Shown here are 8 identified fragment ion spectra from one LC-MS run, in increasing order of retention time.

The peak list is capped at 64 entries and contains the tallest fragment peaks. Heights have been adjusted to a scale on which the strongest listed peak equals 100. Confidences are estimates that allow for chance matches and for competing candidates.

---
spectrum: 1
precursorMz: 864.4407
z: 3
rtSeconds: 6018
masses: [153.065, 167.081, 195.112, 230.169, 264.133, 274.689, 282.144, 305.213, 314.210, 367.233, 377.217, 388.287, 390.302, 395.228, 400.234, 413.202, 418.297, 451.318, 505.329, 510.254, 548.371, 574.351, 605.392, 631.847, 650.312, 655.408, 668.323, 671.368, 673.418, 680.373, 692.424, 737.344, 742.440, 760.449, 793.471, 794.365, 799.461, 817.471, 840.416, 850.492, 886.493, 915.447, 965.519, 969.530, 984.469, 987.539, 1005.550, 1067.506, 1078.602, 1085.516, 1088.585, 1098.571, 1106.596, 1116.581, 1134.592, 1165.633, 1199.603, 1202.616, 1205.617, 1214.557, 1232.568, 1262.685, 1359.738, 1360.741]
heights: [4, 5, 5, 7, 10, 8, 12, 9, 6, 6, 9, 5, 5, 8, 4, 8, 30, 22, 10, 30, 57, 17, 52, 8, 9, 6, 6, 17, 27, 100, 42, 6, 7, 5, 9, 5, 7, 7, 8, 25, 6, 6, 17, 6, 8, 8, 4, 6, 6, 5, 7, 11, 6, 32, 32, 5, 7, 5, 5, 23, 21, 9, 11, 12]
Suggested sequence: [TMTpro]-LSS[Phospho]VSGSTEPPSLDGTSGPK[TMTpro]
Assignment confidence: 90%
Other possibilities: none in contention
Error: -0.8 ppm
Interpreted peaks: internal PP at 195.112, internal PPS-18 at 264.133, y_2^2 at 274.689, internal PPS at 282.144, intact tag at 305.213, a_1 at 390.302, internal PPSL at 395.228, internal PSLD at 413.202, b_1 at 418.297, y_1 at 451.318, b_2 at 505.329, internal PPSLD at 510.254, y_2 at 548.371, b_3-98 at 574.351, y_3 at 605.392, y_10^2 at 631.847, y_11-18^2 at 671.368, b_4-98 at 673.418, y_11^2 at 680.373, y_4 at 692.424, b_5-98 at 760.449, y_5 at 793.471, b_6-98 at 817.471, b_5-18 at 840.416, y_6 at 850.492, b_6 at 915.447, y_7 at 965.519, b_7-18 at 984.469, b_8-98 at 1005.550, y_8 at 1078.602, b_8-18 at 1085.516, b_9-98 at 1134.592, y_9 at 1165.633, b_9-18 at 1214.557, b_9 at 1232.568, y_10 at 1262.685, y_11 at 1359.738, y_11 iso1 at 1360.741

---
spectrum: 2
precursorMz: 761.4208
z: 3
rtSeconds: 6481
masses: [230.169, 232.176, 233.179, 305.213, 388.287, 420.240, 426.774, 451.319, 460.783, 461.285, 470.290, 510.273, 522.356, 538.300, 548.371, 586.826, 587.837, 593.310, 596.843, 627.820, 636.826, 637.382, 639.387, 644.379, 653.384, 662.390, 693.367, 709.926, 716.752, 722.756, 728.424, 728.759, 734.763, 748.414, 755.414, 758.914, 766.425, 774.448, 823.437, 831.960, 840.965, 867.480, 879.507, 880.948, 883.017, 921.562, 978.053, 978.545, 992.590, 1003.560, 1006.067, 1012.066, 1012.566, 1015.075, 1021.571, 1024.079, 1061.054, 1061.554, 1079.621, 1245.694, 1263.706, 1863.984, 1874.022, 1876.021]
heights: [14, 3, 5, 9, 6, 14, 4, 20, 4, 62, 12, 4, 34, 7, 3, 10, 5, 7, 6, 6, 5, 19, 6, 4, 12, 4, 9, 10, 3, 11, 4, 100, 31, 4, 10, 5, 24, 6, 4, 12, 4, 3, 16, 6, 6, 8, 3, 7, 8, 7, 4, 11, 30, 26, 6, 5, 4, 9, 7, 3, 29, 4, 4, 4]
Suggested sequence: [TMTpro]-DK[TMTpro]S[Phospho]PSSLLEDAK[TMTpro]
Assignment confidence: 99%
Other possibilities: none in contention
Error: +0.8 ppm
Interpreted peaks: intact tag at 305.213, b_1 at 420.240, b_2^2 at 426.774, y_1 at 451.319, b_3-98^2 at 461.285, b_3^2 at 510.273, y_2 at 522.356, b_5-18^2 at 593.310, b_6-98^2 at 596.843, b_6-18^2 at 636.826, y_3 at 637.382, b_7-98^2 at 653.384, b_7-18^2 at 693.367, b_8-98^2 at 709.926, precursor-98^3 at 728.759, y_4-18 at 748.414, precursor-18^3 at 755.414, b_8^2 at 758.914, y_4 at 766.425, b_9-98^2 at 774.448, b_9^2 at 823.437, b_10-98^2 at 831.960, b_11-98^2 at 867.480, y_5 at 879.507, b_10^2 at 880.948, y_11-98^2 at 883.017, b_3-98 at 921.562, y_6 at 992.590, y_7 at 1079.621, y_9-18 at 1245.694, y_9 at 1263.706

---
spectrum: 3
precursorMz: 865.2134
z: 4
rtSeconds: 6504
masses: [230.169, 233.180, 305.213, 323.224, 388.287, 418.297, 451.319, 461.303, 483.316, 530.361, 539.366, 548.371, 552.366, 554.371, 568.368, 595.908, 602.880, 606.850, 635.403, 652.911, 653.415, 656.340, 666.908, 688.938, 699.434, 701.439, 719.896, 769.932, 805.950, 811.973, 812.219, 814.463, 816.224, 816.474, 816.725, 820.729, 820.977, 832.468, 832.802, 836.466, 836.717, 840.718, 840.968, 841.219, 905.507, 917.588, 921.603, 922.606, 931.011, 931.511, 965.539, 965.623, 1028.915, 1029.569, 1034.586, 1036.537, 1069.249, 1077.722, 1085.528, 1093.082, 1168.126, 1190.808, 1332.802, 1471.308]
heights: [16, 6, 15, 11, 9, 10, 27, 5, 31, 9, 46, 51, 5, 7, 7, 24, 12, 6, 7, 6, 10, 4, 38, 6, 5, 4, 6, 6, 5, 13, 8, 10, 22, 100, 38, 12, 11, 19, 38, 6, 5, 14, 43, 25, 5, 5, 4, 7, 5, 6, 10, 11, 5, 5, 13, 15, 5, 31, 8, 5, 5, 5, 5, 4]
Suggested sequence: [TMTpro]-LK[TMTpro]N[Deamidated]GLS[Phospho]QPS[Phospho]EEEADIPK[TMTpro]PK[TMTpro]
Assignment confidence: 90%
Other possibilities: none in contention
Error: -1.6 ppm
Interpreted peaks: intact tag at 305.213, b_1 at 418.297, y_1 at 451.319, b_3^2 at 483.316, y_2-18 at 530.361, y_4^2 at 539.366, y_2 at 548.371, b_5^2 at 568.368, y_5^2 at 595.908, b_6-98^2 at 602.880, y_6^2 at 653.415, b_7-98^2 at 666.908, y_7^2 at 688.938, precursor-98^4 at 840.718, precursor-98^4 iso1 at 840.968, precursor-98^4 iso2 at 841.219, y_12-98^2 at 965.539, b_3 at 965.623, y_13-98^2 at 1029.569, y_4 at 1077.722, b_14-98^2 at 1085.528, y_5 at 1190.808, b_7-98 at 1332.802

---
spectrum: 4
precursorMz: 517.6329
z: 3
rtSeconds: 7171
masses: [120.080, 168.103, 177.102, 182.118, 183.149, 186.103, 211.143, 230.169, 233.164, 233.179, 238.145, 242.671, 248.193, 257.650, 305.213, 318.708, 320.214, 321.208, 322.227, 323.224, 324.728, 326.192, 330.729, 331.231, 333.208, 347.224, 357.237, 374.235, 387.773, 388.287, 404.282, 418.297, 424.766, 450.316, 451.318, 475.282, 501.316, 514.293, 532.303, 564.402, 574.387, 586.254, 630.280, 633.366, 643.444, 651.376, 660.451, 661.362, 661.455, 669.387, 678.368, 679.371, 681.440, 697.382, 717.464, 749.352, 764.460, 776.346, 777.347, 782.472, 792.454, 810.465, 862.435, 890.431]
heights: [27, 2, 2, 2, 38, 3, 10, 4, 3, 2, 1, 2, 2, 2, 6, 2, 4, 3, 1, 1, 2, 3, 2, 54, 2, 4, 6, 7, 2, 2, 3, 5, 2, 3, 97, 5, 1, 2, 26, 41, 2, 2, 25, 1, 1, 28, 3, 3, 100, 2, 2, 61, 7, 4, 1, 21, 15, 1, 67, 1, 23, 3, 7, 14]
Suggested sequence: [TMTpro]-S[Phospho]TGFIPIK[TMTpro]
Assignment confidence: 85%
Other possibilities: [TMTpro]-ST[Phospho]GFIPIK[TMTpro] - 15%
Error: +0.2 ppm
Interpreted peaks (top candidate): F immonium at 120.080, internal IP-28 at 183.149, internal IP at 211.143, intact tag at 305.213, y_3^2 at 331.231, y_4^2 at 387.773, y_1 at 451.318, b_2-98 at 475.282, b_3-98 at 532.303, y_2 at 564.402, b_3 at 630.280, y_3-18 at 643.444, y_3 at 661.455, b_4-98 at 679.371, a_4 at 749.352, b_4 at 777.347, b_5-98 at 792.454, a_5 at 862.435, b_5 at 890.431

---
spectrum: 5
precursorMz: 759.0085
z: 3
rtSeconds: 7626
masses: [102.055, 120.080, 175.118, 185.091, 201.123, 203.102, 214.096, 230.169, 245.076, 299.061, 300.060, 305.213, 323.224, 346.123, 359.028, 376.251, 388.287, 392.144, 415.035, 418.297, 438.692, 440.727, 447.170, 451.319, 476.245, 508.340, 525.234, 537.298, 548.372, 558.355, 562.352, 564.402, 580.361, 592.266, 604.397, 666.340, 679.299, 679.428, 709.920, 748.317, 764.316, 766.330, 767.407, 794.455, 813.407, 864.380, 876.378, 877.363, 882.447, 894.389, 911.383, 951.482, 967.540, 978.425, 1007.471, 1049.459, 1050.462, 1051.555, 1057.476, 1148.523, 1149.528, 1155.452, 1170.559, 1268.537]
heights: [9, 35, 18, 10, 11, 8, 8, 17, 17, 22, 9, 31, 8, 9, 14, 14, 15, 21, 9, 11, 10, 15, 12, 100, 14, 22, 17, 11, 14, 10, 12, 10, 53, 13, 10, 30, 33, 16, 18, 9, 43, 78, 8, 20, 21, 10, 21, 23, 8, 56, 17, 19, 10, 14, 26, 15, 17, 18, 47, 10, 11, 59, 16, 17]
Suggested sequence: [TMTpro]-S[Phospho]YEFEDLLQSSSENSR
Assignment confidence: 99%
Other possibilities: none in contention
Error: +1.0 ppm
Interpreted peaks: E immonium at 102.055, F immonium at 120.080, y_1 at 175.118, internal ED at 245.076, intact tag at 305.213, internal FED at 392.144, y_8-18^2 at 438.692, b_2-98 at 537.298, y_5 at 592.266, b_3-98 at 666.340, y_6 at 679.299, y_7-18 at 748.317, b_3 at 764.316, y_7 at 766.330, b_4-98 at 813.407, y_8-18 at 876.378, y_8-17 at 877.363, y_8 at 894.389, b_4 at 911.383, y_9 at 1007.471, b_6-98 at 1057.476, b_6 at 1155.452, b_7-98 at 1170.559, b_7 at 1268.537

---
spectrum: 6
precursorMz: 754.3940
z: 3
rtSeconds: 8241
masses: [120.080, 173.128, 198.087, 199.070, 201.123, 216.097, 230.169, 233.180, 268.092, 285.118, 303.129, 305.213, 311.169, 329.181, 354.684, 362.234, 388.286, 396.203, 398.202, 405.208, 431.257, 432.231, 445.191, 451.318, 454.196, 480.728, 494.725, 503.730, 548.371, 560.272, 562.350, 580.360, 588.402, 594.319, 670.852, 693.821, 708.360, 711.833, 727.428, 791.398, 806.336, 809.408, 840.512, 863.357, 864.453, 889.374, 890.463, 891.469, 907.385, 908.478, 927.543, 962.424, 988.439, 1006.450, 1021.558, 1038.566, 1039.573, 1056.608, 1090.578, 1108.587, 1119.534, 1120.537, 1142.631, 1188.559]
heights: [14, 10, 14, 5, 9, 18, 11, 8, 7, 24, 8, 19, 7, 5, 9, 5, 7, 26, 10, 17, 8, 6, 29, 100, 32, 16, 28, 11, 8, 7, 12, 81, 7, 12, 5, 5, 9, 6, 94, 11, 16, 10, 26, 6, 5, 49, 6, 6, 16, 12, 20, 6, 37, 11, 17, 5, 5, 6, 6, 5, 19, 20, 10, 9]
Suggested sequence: [TMTpro]-GS[Phospho]YNTVLSQSLFEK[TMTpro]
Assignment confidence: 99%
Other possibilities: none in contention
Error: -1.6 ppm
Interpreted peaks: F immonium at 120.080, internal TV-28 at 173.128, internal NT-18 at 198.087, internal TV at 201.123, internal NT at 216.097, internal SQS-18 at 285.118, internal SQS at 303.129, intact tag at 305.213, internal LSQ-18 at 311.169, internal LSQ at 329.181, b_1 at 362.234, b_2-98 at 431.257, y_1 at 451.318, y_2-18 at 562.350, y_2 at 580.360, b_3-98 at 594.319, b_4-98 at 708.360, y_3 at 727.428, b_4 at 806.336, b_5-98 at 809.408, y_4 at 840.512, b_5-18 at 889.374, b_5 at 907.385, b_6-98 at 908.478, y_5 at 927.543, b_6-18 at 988.439, b_6 at 1006.450, b_7-98 at 1021.558, y_6-17 at 1038.566, y_6-17 iso1 at 1039.573, b_8-98 at 1108.587, b_7 at 1119.534, b_7 iso1 at 1120.537, y_7 at 1142.631, b_8-18 at 1188.559

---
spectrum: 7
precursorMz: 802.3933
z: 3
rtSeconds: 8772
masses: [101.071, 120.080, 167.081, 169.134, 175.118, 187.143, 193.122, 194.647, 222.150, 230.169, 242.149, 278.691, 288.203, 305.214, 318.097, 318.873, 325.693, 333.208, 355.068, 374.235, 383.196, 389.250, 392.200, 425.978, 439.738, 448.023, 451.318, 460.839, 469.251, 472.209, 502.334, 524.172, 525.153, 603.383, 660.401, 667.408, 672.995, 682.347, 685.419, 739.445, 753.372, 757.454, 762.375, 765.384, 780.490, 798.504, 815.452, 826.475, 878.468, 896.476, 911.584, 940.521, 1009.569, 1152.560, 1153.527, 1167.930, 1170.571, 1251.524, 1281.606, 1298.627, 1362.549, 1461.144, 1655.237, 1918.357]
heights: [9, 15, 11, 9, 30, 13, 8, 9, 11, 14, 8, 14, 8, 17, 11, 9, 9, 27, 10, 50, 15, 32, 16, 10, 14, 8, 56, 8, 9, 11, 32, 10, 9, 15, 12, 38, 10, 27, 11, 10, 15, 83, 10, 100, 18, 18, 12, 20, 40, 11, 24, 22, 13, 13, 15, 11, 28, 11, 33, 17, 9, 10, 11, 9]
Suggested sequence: [TMTpro]-S[Phospho]PLTILQDDNS[Phospho]PGTLTLR
Assignment confidence: 99%
Other possibilities: none in contention
Error: -1.3 ppm
Interpreted peaks: Q immonium at 101.071, y_1 at 175.118, internal LQ at 242.149, y_2 at 288.203, intact tag at 305.214, y_3 at 389.250, b_1 at 472.209, y_4 at 502.334, y_5 at 603.383, y_6 at 660.401, b_3 at 682.347, b_4-98 at 685.419, y_7-18 at 739.445, y_7 at 757.454, b_4-18 at 765.384, b_5-98 at 798.504, y_8-98 at 826.475, b_5-18 at 878.468, b_5 at 896.476, b_6-98 at 911.584, y_9-98 at 940.521, b_6 at 1009.569, y_10 at 1153.527, y_11-98 at 1170.571, y_11-17 at 1251.524, y_12-98 at 1298.627

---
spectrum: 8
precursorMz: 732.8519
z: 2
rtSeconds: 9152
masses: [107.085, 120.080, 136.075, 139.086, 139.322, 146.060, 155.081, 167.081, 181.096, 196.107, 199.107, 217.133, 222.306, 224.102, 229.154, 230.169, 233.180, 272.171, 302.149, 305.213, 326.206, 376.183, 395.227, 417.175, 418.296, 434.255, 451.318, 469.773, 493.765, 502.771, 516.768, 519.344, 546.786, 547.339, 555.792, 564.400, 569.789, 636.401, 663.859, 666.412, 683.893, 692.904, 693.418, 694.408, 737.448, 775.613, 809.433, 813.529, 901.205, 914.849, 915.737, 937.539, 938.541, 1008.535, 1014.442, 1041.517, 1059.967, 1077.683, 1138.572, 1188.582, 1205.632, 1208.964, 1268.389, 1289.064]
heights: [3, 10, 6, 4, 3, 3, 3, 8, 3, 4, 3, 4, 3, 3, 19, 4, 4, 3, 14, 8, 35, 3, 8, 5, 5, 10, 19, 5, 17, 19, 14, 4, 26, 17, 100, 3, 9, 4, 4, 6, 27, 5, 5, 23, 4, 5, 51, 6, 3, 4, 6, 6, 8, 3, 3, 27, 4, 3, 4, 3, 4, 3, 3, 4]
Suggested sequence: [TMTpro]-ELFDYS[Phospho]PPL
Assignment confidence: 99%
Other possibilities: none in contention
Error: -1.2 ppm
Interpreted peaks: F immonium at 120.080, Y immonium at 136.075, y_2 at 229.154, intact tag at 305.213, y_3 at 326.206, internal LFD at 376.183, y_4-98 at 395.227, b_1 at 434.255, a_2 at 519.344, b_2 at 547.339, a_3 at 666.412, b_3 at 694.408, b_4 at 809.433, b_6-98 at 1041.517, b_7-98 at 1138.572

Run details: Digestion of the proteins employed trypsin. Tandem mass spectra were obtained by HCD.